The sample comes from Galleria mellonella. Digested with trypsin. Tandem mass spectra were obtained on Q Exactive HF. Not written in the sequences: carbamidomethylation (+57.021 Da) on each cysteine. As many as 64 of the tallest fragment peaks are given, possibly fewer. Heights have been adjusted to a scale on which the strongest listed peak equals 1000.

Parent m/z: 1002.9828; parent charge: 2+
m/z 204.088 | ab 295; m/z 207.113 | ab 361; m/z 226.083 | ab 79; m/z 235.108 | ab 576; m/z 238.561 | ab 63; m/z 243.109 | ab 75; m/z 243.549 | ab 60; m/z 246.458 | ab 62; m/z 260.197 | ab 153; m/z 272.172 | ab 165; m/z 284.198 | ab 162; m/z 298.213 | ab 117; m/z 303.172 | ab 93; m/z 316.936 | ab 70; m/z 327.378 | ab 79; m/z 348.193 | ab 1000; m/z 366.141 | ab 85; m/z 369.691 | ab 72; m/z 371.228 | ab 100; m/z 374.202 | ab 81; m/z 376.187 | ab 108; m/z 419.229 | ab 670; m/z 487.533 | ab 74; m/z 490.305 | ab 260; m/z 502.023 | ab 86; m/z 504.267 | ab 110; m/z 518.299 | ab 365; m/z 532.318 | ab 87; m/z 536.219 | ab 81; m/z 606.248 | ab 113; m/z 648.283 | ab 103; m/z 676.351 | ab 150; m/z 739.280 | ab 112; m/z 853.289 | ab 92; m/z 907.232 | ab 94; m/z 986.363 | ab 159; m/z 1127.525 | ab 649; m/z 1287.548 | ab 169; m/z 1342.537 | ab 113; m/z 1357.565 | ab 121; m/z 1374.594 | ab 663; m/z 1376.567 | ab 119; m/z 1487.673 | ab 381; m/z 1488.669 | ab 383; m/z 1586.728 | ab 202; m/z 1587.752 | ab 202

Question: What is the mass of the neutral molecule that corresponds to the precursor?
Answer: 2003.951 Da, from (m/z − 1.00728) × 2.

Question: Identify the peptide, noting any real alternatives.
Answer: AYLAVISCPCGHTAN(deam)EIK
Probability correct: 98%

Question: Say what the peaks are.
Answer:
207.113  a2
235.108  b2
260.197  y2
284.198  LAV internal
348.193  b3
371.228  y3-H2O
419.229  b4
490.305  a5
504.267  y4
518.299  b5
676.351  y6
1127.525  y10
1287.548  y11
1357.565  y12-NH3
1374.594  y12
1487.673  y13
1488.669  y13 13C
1586.728  y14